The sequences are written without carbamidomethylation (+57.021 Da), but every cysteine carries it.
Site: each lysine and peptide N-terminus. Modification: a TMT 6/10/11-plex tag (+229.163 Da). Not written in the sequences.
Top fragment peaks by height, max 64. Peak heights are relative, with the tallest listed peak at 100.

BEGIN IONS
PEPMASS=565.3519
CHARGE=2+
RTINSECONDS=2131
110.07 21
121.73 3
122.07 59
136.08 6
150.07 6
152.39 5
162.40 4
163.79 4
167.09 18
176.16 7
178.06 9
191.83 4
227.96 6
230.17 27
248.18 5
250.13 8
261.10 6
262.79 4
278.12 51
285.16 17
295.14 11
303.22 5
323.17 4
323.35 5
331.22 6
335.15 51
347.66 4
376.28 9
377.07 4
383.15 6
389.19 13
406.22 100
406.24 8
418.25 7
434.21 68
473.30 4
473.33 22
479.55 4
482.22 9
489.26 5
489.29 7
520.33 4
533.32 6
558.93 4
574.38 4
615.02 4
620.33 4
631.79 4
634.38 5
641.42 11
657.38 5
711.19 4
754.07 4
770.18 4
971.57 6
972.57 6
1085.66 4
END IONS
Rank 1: TSAPAPK - 90%
Theoretical neutral mass: 1128.6909 Da
Precursor error: -1.4 ppm
Intensity explained: 14%
Cleavages seen: 5 of 6
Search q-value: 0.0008
Protein: Supporter of activation of yellow protein (e(y)3, Q9VWF2)
Taxon: Drosophila melanogaster
Precursor neutral mass: 1128.689 Da
Ion assignments: 230.17 intact tag, 473.33 y2, 641.42 y4, 376.28 y1, 418.25 b2, 489.29 b3, 331.22 b1, 657.38 b5, 303.22 a1

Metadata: The sample derives from Drosophila melanogaster. Sample conditions: material: embryos; time: 18-24 h after egg laying; extract: anti-HA immunoprecipitation; mixed conditions: BRWD3-HA IP and Oregon-R control IP, 3 replicates each. Proteins were subjected to digestion with trypsin. Instrument: Orbitrap Fusion; fragmentation: HCD.